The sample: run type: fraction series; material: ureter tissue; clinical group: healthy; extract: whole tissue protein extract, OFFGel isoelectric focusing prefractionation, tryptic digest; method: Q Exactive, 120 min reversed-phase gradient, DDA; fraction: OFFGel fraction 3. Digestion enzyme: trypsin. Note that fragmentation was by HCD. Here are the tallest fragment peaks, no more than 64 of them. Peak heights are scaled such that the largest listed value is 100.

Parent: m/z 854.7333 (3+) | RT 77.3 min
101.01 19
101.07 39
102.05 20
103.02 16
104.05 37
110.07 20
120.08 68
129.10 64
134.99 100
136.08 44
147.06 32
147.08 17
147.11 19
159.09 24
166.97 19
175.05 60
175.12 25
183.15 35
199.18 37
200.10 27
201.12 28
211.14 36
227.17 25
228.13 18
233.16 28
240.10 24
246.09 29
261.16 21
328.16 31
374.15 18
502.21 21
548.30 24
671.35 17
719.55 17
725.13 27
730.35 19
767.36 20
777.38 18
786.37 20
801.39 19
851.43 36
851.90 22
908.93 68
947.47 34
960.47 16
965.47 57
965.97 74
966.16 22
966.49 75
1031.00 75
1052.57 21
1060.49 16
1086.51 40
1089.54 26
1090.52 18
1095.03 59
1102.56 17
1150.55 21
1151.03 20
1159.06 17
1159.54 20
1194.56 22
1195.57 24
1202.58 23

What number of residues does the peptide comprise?
The peptide has 21 residues.

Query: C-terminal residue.
Lysine, written K.

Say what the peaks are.
101.07: Q immonium, 102.05: E immonium, 104.05: M immonium, 129.10: y1-18, 147.06: a1, 147.11: y1, 175.05: b1, 246.09: b2, 328.16: AQQ internal, 374.15: b3, 502.21: b4, 730.35: y12^2+, 786.37: y13-17^2+, 851.43: y14^2+, 908.93: y15^2+, 960.47: y8, 965.47: y16^2+, 965.97: y16^2+ iso1, 1031.00: y17^2+, 1086.51: y18-17^2+, 1089.54: y9, 1095.03: y18^2+, 1150.55: y19-17^2+, 1159.06: y19^2+, 1194.56: y20^2+, 1202.58: y10

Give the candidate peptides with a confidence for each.
[Carbamyl]-MAQQMLDLEEQLEEEEAARQK, 99%

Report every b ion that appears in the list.
b1, b2, b3 and b4.

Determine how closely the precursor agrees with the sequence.
Calculation gives m/z 854.7319, hence an error of +1.7 ppm.